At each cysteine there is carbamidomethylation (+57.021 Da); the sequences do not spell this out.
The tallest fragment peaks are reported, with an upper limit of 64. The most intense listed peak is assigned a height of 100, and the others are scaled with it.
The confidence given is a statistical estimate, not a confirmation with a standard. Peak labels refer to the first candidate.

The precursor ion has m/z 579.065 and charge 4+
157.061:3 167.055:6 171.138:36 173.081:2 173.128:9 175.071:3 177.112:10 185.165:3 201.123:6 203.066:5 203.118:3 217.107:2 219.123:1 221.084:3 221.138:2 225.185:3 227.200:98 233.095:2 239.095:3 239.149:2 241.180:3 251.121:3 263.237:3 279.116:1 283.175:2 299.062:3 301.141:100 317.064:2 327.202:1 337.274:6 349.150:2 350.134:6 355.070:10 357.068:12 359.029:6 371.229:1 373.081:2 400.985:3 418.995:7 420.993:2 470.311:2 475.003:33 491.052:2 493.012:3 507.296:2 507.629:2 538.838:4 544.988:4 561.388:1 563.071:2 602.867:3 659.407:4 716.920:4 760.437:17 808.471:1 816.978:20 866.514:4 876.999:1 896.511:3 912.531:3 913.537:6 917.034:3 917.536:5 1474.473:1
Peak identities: 470.311 y8^2+; 538.838 y9^2+; 602.867 y10^2+; 659.407 y11^2+; 716.920 y12^2+; 760.437 y13^2+; 507.296 y13^3+; 816.978 y14^2+; 544.988 y14^3+; 866.514 y15^2+; 917.034 y16^2+; 203.066 b2; 350.134 b3; 808.471 y14-NH3^2+; 175.071 a2; 507.629 y13^3+ M+1; 917.536 y16^2+ M+1
Top candidate: SDFMTVLSDLQHILIRATPR
Estimated probability: 0.99
Close rivals: n/a
Molecular formula: C102H169N29O30S; Calculated monoisotopic mass: 2312.2311 Da; Explained intensity: 18%; Backbone bonds with an ion: 11 of 19; Residues the ladder does not order: S1-D2, I13-R20

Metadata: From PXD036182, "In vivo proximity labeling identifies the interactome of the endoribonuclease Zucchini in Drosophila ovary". Species sampled: Drosophila melanogaster. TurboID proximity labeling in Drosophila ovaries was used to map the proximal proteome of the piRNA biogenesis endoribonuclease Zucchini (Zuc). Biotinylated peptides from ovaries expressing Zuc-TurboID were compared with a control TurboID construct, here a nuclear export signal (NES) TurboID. Experimental condition: material: ovary; genotype: transgenic Zucchini-TurboID; treatment: bait: Zucchini-TurboID; extract: streptavidin-enriched biotinylated peptides. Proteins were digested with trypsin. Run on Orbitrap Eclipse, fragmented with HCD.